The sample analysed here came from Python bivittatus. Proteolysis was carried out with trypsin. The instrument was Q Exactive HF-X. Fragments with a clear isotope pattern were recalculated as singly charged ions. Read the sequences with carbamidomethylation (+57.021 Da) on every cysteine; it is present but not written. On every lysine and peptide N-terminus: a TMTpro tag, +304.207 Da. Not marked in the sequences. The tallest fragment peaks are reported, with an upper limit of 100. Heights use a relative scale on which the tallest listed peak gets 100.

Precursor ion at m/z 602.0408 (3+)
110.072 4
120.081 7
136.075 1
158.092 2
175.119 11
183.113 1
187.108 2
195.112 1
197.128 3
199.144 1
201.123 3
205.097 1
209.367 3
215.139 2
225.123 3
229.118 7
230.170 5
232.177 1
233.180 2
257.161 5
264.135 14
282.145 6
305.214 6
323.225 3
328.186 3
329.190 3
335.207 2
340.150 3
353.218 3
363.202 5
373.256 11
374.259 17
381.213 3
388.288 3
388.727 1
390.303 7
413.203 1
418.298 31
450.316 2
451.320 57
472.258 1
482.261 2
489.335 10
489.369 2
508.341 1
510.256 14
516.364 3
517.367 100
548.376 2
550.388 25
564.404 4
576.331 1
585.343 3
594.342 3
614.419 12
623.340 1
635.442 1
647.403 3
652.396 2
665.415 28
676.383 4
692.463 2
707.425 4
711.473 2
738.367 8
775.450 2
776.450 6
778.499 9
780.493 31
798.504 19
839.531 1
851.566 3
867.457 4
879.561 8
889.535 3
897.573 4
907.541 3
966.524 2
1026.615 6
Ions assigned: b2 = 517.367; y1 = 451.320; b1 = 418.298; b5-H2O = 780.493; y3 = 665.415; y2 = 550.388; b5 = 798.504; internal PPS-H2O = 264.135; internal PPSVE = 510.256; b3 = 614.419; y4 = 778.499; b6-H2O = 879.561; internal VE = 229.118; a1 = 390.303; tag ion = 305.214; b7 = 1026.615; internal PPS = 282.145; b6 = 897.573; y5 = 907.541; internal VE-CO = 201.123; y5-H2O = 889.535; internal LDV = 328.186; internal VPPS = 381.213; y3-H2O = 647.403; internal VP = 197.128; a2 = 489.369; internal SV = 187.108; b4 = 711.473; internal PPSVEL = 623.340; internal PSVE = 413.203; internal PP = 195.112
Proposed sequence: IVPPSVELDVK (0.99)
PTMs: only the fixed ones
Chemical formula: C71[13C]14H144N14[15N]4O23
Calculated monoisotopic mass: 1803.1003 Da
Mass error: +0.2 ppm
Protein's organism: Python bivittatus